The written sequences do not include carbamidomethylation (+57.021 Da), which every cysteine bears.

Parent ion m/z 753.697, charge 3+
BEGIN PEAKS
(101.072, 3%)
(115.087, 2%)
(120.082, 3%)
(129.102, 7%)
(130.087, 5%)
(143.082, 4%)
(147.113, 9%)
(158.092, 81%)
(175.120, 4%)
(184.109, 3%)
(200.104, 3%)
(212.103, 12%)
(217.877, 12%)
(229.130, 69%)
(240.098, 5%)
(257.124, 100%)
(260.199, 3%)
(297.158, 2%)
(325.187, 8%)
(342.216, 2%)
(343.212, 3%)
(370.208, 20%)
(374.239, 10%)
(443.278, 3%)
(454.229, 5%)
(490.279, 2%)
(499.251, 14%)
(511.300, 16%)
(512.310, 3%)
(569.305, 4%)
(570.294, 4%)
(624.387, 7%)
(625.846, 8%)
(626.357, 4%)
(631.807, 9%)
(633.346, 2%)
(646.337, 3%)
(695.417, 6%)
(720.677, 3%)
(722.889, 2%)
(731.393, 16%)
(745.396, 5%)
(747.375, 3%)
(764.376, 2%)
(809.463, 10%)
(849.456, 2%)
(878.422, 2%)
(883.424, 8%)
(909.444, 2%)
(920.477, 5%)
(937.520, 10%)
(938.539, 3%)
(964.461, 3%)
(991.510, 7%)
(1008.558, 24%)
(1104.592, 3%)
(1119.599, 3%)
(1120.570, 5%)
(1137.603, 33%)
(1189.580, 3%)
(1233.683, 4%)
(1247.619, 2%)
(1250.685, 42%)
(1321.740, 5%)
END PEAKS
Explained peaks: nothing assigned
What it could be: none found

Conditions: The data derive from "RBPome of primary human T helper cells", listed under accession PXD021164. The sample derives from Homo sapiens. The study maps RNA-binding proteins (the RBPome) of primary T helper cells by UV crosslinking followed by oligo-dT RNA interactome capture and orthogonal organic phase separation. This human RNA interactome capture subset compares UV-crosslinked with non-crosslinked CD4+ T cell blasts cultured under TH0 conditions from separate donors, plus one induced regulatory T cell sample. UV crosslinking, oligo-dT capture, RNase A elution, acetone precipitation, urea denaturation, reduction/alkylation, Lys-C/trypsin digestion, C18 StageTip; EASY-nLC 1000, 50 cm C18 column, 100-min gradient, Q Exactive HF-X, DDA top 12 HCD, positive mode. Sample details: material: CD4+ T helper cells (TH0 culture); treatment: UV crosslinking; extract: oligo-dT RNA interactome capture eluate, RNase treated. Protease for the digest: trypsin. Frag. method: HCD.